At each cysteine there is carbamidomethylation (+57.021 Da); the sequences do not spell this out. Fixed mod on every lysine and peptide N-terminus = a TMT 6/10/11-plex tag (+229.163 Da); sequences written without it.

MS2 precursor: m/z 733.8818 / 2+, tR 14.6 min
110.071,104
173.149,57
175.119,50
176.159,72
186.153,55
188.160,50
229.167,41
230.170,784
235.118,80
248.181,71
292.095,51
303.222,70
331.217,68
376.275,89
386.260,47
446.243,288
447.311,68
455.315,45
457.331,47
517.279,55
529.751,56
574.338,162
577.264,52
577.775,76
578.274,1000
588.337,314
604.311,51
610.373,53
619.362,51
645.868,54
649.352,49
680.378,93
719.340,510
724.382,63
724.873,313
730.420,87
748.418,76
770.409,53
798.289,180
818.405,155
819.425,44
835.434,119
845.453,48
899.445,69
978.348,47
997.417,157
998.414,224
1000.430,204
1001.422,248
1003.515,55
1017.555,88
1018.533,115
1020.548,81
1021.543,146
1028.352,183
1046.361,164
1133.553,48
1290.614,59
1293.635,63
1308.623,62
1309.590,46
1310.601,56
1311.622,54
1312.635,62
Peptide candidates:
1. TDASDVKP(ox)C (90%)
Formula: C55[13C]8H105N13[15N]2O22S | Bond coverage: 7 of 8 | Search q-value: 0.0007 | Neutral mass: 1465.749 Da
Peak annotations: 230.17 cleaved tag | 719.34 b5 | 588.34 b7^2+ | 724.87 prec-18^2+ | 446.24 b2 | 818.41 b6 | 748.42 y4 | 303.22 a1 | 331.22 b1 | 517.28 b3 | 604.31 b4 | 292.10 y2 | 649.35 y3

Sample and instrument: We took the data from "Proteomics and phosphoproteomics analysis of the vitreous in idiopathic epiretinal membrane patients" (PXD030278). The sample derives from Homo sapiens. The study characterizes the vitreous proteome and phosphoproteome of patients with idiopathic epiretinal membrane, compared with patients with idiopathic macular hole as controls, to find fibrosis-related biomarkers and therapeutic targets. Samples were TMT-labelled and pooled, with parallel reaction monitoring used for verification. Recorded for this sample: material: vitreous humor. Enzyme used for proteolysis: trypsin. Setup: Orbitrap Exploris 480, HCD.